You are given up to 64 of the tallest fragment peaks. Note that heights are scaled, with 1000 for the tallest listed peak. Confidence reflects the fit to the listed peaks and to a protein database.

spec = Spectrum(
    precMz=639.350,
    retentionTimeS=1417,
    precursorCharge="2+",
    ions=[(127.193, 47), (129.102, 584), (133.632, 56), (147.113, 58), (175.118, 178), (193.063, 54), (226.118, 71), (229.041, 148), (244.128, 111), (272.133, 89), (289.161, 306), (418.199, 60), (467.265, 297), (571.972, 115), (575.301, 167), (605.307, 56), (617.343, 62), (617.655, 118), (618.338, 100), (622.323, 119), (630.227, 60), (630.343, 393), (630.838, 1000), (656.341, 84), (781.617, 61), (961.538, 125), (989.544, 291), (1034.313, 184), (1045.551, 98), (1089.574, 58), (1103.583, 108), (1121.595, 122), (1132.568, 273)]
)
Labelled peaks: y1 +R 175.118; y2 +N 289.161; y3 +E 418.199; y7(2+) 467.265; y9(2+) +SE 575.301; b8 989.544; b9 +N 1103.583; y2-17 272.133; y5-17 656.341; y8-17 1045.551; y9-17 1132.568; a8 961.538; parent-18(2+) 630.343; parent-17(2+) 630.838
Call: KSEFLVRENR
Confidence in the match: almost certain, 99%
Modifications: none | Theoretical neutral mass: 1276.6888 Da | Bond coverage: 5 of 9 | Precursor neutral mass: 1276.685 Da | Order not shown by the fragments: S2-E3, F4-R7

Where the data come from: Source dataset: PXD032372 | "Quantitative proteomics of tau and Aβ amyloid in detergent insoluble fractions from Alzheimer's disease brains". The origin of the sample is Homo sapiens. Sample conditions: material: frontal cortex; clinical group: Alzheimer's disease. enzyme=Lys-N. How were the spectra acquired? On Orbitrap Eclipse, using HCD.